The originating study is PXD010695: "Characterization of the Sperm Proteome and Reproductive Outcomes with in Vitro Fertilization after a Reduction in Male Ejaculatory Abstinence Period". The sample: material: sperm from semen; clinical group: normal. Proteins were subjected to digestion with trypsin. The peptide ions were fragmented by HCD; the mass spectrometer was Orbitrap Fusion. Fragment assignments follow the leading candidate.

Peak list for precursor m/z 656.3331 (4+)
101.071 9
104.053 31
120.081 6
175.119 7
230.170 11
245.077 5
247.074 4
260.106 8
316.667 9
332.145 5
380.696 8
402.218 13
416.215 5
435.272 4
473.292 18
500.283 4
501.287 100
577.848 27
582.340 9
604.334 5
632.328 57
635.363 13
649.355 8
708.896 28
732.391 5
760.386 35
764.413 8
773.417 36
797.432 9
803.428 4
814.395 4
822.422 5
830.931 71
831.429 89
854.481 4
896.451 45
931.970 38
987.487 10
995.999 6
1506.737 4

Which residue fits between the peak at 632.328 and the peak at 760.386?
Measured gap 128.058 versus residue mass 128.059: a match to glutamine (Q).

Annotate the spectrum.
y1 +R (175.12), y3 +LF (435.27), y4 +F (582.34), y6 +SQ (797.43), y7^2 +K[+229.1629] (577.85), y8^2 +D (635.36), y9^2 +F (708.90), y10^2 +E (773.42), y11^2 +D (830.93), y12^2 +M (896.45), y13^2 +A (931.97), y14^2 +Q (996.00), b2 +[+229.1629]-DG (402.22), b3 +V (501.29), b4 +M (632.33), b5 +Q (760.39), b6 +A (831.43), y10-18^2 (764.41), y11-17^2 (822.42), y14-17^2 (987.49), b6-17 (814.40), a3 (473.29), a4 (604.33), a5 (732.39), a6 (803.43), int(DE) (245.08), int(MD) (247.07), int(MQ) (260.11), Imm-Q (101.07), Imm-M (104.05), Imm-F (120.08), intact tag (230.17)

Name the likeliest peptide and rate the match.
[+229.1629]-DGVMQAMDEFDK[+229.1629]SQFLFR (0.99)